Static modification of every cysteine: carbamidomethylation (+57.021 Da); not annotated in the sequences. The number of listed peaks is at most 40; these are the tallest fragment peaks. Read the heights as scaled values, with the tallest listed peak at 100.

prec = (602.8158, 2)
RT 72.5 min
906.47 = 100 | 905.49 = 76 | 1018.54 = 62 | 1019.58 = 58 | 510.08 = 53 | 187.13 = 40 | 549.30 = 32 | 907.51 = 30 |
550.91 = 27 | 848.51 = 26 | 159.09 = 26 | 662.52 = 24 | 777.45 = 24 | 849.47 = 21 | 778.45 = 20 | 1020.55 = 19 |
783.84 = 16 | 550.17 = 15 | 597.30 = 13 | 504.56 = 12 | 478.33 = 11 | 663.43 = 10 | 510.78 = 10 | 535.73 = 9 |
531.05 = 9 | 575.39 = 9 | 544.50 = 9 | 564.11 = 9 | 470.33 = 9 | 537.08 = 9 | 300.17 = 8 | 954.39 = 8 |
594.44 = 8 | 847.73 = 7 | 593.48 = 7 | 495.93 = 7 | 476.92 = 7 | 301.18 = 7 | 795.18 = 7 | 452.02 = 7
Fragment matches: 549.30 = y5, 662.52 = y6, 777.45 = y7, 848.51 = y8, 905.49 = y9, 1018.54 = y10, 510.08 = y10^2+, 187.13 = b2, 300.17 = b3, 159.09 = a2, 550.17 = y5 iso1, 663.43 = y6 iso1
Putative IDs:
* SVLGADLPSSMK 99%
Error: +0.1 ppm; Bonds covered: 6 of 11; Species: Homo sapiens; Precursor neutral mass: 1203.617 Da; Cleavage: one end was not made by the enzyme; Order not fixed by the main ion series: S1-V2, P8-K12

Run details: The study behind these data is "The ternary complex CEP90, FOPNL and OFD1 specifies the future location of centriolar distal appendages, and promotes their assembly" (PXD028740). The material is from Homo sapiens. Conditions of this sample: strain: HEK293 Flp-In T-REx; material: centrosome-nucleus complexes; extract: streptavidin pull-down (BioID). Proteins were proteolysed with trypsin. Fragment spectra were generated by CID and measured on Orbitrap Fusion. Expect fragment mass errors of up to 0.5 m/z.